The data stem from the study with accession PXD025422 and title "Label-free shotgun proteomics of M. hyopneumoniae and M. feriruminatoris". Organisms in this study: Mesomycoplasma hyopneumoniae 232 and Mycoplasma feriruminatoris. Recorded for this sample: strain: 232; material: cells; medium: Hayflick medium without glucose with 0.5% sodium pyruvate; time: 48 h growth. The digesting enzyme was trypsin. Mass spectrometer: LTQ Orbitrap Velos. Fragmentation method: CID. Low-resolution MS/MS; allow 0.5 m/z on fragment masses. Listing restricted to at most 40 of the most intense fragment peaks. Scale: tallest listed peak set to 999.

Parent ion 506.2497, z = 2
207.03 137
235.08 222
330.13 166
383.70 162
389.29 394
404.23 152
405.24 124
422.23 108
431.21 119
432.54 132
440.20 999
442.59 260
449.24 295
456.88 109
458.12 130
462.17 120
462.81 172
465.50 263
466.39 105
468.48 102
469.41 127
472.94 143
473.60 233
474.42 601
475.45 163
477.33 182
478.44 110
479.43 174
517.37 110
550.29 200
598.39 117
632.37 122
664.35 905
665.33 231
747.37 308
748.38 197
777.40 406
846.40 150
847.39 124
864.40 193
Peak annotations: 422.23 -> y3 | 550.29 -> y4 | 664.35 -> y5 | 777.40 -> y6 | 389.29 -> y6^2 | 864.40 -> y7 | 235.08 -> b2 | 462.17 -> b4 | 404.23 -> y3-H2O | 846.40 -> y7-H2O | 330.13 -> b3-H2O | 207.03 -> a2 | 665.33 -> y5 13C
Proposed peptides:
1. FSINQQM[Oxidation]K, 0.99
Modifications: oxidation on M7; Chemical formula: C43H70N12O14S; Explained intensity: 37%; From protein: PDxFFG protein (mhp165, Q601N7); Location: 426-433; Measured neutral mass: 1010.485 Da; Order taken from the database: Q6-K8